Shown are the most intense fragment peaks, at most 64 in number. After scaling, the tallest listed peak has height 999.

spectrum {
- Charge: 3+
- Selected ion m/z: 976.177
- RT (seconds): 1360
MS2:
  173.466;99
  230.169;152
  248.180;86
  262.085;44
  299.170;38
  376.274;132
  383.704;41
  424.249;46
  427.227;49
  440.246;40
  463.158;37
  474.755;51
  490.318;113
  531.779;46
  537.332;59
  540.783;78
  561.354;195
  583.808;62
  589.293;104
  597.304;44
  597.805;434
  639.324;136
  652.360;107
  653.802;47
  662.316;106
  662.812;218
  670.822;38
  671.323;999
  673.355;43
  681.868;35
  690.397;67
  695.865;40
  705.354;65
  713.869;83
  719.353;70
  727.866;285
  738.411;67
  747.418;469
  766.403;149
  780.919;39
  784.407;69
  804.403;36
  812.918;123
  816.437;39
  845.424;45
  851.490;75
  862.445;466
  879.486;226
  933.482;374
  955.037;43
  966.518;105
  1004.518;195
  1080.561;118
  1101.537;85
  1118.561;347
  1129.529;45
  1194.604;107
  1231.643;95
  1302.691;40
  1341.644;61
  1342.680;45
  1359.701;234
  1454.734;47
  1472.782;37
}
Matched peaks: 230.169 cleaved tag | 262.085 int. NM[Oxidation] | 299.170 int. AIN | 376.274 y1 | 383.704 b5++ | 424.249 b2 | 440.246 b6++ | 463.158 int. SNNM[Oxidation] | 474.755 b7-H2O++ | 490.318 y2 | 531.779 b8-H2O++ | 537.332 b3 | 540.783 b8++ | 561.354 y3 | 589.293 b9-NH3++ | 597.805 b9++ | 652.360 b4 | 662.316 b10-H2O++ | 662.812 b10-NH3++ | 671.323 b10++ | 690.397 y4 | 719.353 b11-NH3++ | 727.866 b11++ | 738.411 a5 | 747.418 y5 | 766.403 b5 | 784.407 b12++ | 804.403 b13-NH3++ | 812.918 b13++ | 845.424 y6-NH3 | 851.490 a6 | 862.445 y6 | 879.486 b6 | 933.482 y7 | 966.518 b7 | 1004.518 y8 | 1080.561 b8 | 1101.537 y9-NH3 | 1118.561 y9 | 1194.604 b9 | 1231.643 y10 | 1302.691 y11 | 1341.644 b10 | 1342.680 y12-NH3 | 1359.701 y12 | 1454.734 b11 | 1472.782 y13
Sequence: [TMT6plex]-GHLDNISNNM[Oxidation]LIGAINAAN[Deamidated]GEANK[TMT6plex]
Match probability: 0.99
Mods: a TMT 6/10/11-plex tag on the N-terminus, oxidation on M10, deamidation on N19 and a TMT 6/10/11-plex tag on K24
Elemental formula: C117[13C]8H206N34[15N]2O42S
Calculated mass: 2925.5020 Da
Share of listed intensity explained: 88%
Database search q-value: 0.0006
Measured neutral mass: 2925.509 Da
Stretches of unproven order: G1-H2

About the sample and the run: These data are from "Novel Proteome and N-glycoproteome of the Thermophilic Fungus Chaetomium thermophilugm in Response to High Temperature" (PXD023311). The sample was prepared from Thermochaetoides thermophila. Conditions of this sample: strain: CGMCC 3.17990; material: mycelium; medium: CCM medium; time: 3 days growth; temperature: 30, 50 and 55 °C mixed in one TMT set; fraction: 17. Digestion enzyme: trypsin. Peptides were fragmented with HCD and the spectra were recorded on Q Exactive Plus.